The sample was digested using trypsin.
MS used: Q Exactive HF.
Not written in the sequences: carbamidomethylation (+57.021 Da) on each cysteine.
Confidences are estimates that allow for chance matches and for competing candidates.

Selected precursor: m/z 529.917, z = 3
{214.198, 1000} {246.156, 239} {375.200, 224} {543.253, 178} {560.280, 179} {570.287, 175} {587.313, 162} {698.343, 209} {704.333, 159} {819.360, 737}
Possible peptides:
1) KPEQSQADGSNAEAR (confidence 0.99)
Mods: none
Elemental formula: C62H102N22O27
Monoisotopic mass: 1586.7285 Da
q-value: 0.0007
Peak labels: 246.156 (y2); 375.200 (y3); 560.280 (y5); 704.333 (y7); 819.360 (y8); 570.287 (b5); 698.343 (b6); 543.253 (y5-NH3)